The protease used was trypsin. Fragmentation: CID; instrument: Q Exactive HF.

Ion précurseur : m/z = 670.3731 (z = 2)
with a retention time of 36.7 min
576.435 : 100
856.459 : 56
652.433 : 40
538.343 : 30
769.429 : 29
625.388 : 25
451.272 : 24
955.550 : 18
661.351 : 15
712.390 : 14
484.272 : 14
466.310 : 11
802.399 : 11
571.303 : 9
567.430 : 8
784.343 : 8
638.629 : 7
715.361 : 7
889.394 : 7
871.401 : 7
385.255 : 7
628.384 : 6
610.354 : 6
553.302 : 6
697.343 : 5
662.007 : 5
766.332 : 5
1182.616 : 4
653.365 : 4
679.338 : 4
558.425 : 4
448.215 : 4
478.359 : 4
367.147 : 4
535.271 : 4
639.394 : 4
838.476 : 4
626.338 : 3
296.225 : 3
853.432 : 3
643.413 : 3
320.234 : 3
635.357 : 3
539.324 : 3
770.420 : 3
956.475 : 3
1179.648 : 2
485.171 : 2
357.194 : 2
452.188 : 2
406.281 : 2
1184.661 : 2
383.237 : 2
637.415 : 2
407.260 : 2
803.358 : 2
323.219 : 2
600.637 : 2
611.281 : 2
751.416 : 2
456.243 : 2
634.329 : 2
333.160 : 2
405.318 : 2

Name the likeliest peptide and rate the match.
TSPVVSGSSSK(tmtpro)
Est. probability: 99%

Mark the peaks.
b5 (484.27), y2 (538.34), b6-H2O (553.30), b6 (571.30), y3 (625.39), precursor-H2O++ (661.35), b8-H2O (697.34), y4 (712.39), b8 (715.36), y5-H2O (751.42), y5 (769.43), y5 M+1 (770.42), b9 (802.40), y6-H2O (838.48), y6 (856.46), b10-H2O (871.40), b10 (889.39), y7 (955.55)

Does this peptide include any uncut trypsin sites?
No missed sites.

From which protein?
Centrosomal protein of 170 kDa (CEP170, Q5SW79), residues 1078 to 1088.